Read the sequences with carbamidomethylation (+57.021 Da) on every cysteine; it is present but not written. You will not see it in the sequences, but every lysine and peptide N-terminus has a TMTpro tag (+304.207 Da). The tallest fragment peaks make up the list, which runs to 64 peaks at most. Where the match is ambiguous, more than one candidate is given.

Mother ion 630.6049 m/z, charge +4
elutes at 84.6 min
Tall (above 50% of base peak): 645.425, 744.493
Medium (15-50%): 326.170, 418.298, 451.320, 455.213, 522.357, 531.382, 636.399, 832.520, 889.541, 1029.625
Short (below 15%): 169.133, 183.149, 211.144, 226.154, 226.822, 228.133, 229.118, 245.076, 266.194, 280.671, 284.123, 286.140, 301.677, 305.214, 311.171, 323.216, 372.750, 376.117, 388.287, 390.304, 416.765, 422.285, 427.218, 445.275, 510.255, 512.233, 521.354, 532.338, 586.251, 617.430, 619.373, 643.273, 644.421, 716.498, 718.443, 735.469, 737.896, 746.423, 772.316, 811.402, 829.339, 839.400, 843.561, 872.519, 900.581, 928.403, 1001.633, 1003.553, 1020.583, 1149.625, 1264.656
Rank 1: IINVVGEPIDEM(ox)GPVNAK
ID confidence: 85%
Next best: IINVVGEP(ox)IDEMGPVNAK 15%
Modifications: oxidation on M12
Calculated monoisotopic mass: 2518.3962 Da
Error: -2.3 ppm
Bonds covered: 13 of 17
Protein: ATP synthase subunit beta (atpD, Q6MGM7)
Location: 93-110
Peaks accounted for under the best match: 183.149 = internal PI-CO, 211.144 = internal PI, 228.133 = internal IN, 229.118 = internal ID, 245.076 = internal DE, 284.123 = internal GEP, 286.140 = internal VGE, 305.214 = cleaved tag, 311.171 = internal PVN, 326.170 = internal PID, 390.304 = a1, 416.765 = y5++, 418.298 = b1, 445.275 = y6++, 451.320 = y1, 455.213 = internal EPID, 522.357 = y2, 531.382 = b2, 617.430 = a3, 619.373 = y3-NH3, 636.399 = y3, 645.425 = b3, 716.498 = a4, 718.443 = y4-NH3, 735.469 = y4, 744.493 = b4, 832.520 = y5, 843.561 = b5, 872.519 = y6-NH3, 889.541 = y6, 900.581 = b6, 1001.633 = a7, 1029.625 = b7

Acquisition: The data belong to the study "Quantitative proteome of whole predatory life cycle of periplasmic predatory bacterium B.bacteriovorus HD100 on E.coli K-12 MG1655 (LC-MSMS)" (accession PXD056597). Sampled organism(s): Bdellovibrio bacteriovorus HD100. The sample: strain: HD100 and K-12 MG1655; material: cell pellet; genotype: wild type; medium: Ca/HEPES buffer. Protease used: trypsin. The mass spectrometer was Orbitrap Fusion Lumos.